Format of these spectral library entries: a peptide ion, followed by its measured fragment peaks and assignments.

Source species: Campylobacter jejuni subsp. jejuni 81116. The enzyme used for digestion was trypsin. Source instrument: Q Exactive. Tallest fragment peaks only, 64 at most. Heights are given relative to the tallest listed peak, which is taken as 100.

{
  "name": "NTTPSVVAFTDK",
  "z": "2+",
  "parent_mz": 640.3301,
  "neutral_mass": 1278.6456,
  "peaks": [[129.097, 100], [110.072, 82], [963.511, 66, "y9"], [120.081, 54, "imm F"], [216.100, 53, "b2"], [147.110, 49, "y1"], [136.076, 46], [199.094, 38], [130.081, 36], [244.148, 32], [581.292, 29, "y5"], [183.142, 25], [217.128, 23], [185.102, 23], [266.139, 21], [226.130, 21], [680.363, 21, "y6"], [397.208, 21], [314.168, 20], [363.185, 20, "y3"], [171.089, 19], [201.124, 19], [866.458, 19, "y8"], [294.182, 19], [284.156, 19], [510.256, 18, "y4"], [188.103, 17, "a2"], [169.108, 17], [211.134, 16], [167.088, 15], [157.098, 15], [779.422, 15, "y7"], [175.118, 15], [235.119, 14], [240.114, 14], [155.088, 14], [173.129, 14], [143.094, 13], [159.094, 13], [441.252, 13], [299.135, 12, "b3-H2O"], [181.075, 12], [1064.557, 12, "y10"], [102.053, 11], [262.137, 11, "y2"], [482.260, 11, "y9(2+)"], [296.160, 10], [223.141, 10], [278.151, 10], [249.123, 10], [268.150, 9], [195.100, 9], [746.346, 8], [383.230, 8, "int PSVV"], [141.087, 8], [348.195, 8], [454.267, 7, "int PSVVA"], [126.067, 7], [153.080, 7], [116.071, 7], [651.318, 7], [221.115, 7], [237.111, 6], [630.799, 6]]
}
Probability correct: 99%

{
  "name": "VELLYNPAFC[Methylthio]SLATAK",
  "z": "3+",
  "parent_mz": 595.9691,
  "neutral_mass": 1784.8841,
  "peaks": [[120.081, 100, "imm F"], [229.136, 99], [136.076, 90, "imm Y"], [899.426, 55], [498.744, 54], [201.126, 50, "a2"], [886.413, 46, "y8"], [245.112, 36], [996.480, 31], [116.071, 31], [199.143, 30], [110.072, 29], [129.101, 28, "y1-H2O"], [183.141, 28], [342.206, 27, "b3"], [147.104, 26], [319.198, 24, "y3"], [450.216, 23], [515.329, 23], [130.075, 20], [169.110, 20], [732.390, 19, "b6"], [171.140, 19], [402.245, 19], [715.448, 18], [739.350, 18, "y7"], [173.120, 18], [227.138, 17], [590.348, 17, "y6"], [211.142, 17], [390.235, 17, "y4"], [802.371, 14], [278.114, 14], [141.102, 14], [175.118, 13], [215.139, 13], [102.055, 13, "imm E"], [187.111, 12, "y4-NH3(2+)"], [159.081, 11], [218.150, 11, "y2"], [757.398, 11], [337.223, 11], [455.285, 11, "b4"], [644.316, 10], [251.148, 10], [360.193, 9], [618.337, 9], [257.128, 9], [233.122, 9], [155.081, 9], [583.324, 9], [263.140, 8], [126.106, 8], [316.166, 7, "int PAF"], [197.129, 7], [503.321, 6, "y5"], [166.086, 6], [101.071, 6], [332.109, 6], [157.134, 5], [294.183, 5], [122.006, 5], [249.160, 5], [143.118, 5]]
}
Probability correct: 99%

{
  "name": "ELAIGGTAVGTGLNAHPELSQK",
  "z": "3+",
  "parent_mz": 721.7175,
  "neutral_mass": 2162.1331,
  "peaks": [[215.138, 100, "a2"], [243.134, 88, "b2"], [701.382, 88, "y6"], [120.081, 65], [1351.697, 60, "y13"], [314.171, 58, "b3"], [129.098, 51], [110.072, 50, "imm H"], [815.365, 46], [741.831, 44], [157.126, 40], [676.354, 36, "y13(2+)"], [269.126, 34], [838.437, 32, "y7"], [244.158, 31], [225.113, 31], [287.135, 30, "int GGTA"], [296.159, 30, "b3-H2O"], [147.110, 29, "y1"], [175.102, 29], [198.091, 28], [888.900, 26], [1193.635, 25, "y11"], [868.951, 23, "y18(2+)"], [362.200, 23, "y3"], [136.076, 22], [185.116, 22], [723.391, 21], [953.422, 21], [1023.528, 21, "y9"], [725.886, 21, "y14(2+)"], [392.158, 20], [102.055, 20, "a1"], [212.115, 20], [698.314, 20], [130.078, 19], [251.062, 18], [263.102, 18], [235.115, 17], [258.138, 16], [662.795, 16], [141.071, 15], [227.110, 15], [651.321, 15], [1294.678, 15, "y12"], [223.058, 14], [173.100, 13], [513.277, 13], [183.129, 13], [1333.676, 13, "y13-H2O"], [859.947, 13, "y18-H2O(2+)"], [428.210, 13], [909.476, 13, "y8"], [712.400, 13], [1010.927, 12], [1450.761, 12, "y14"], [1147.657, 12], [101.077, 12], [159.091, 12], [171.104, 12], [1092.410, 11], [241.129, 11], [475.284, 11, "y4"], [368.198, 11]]
}
Probability correct: 99%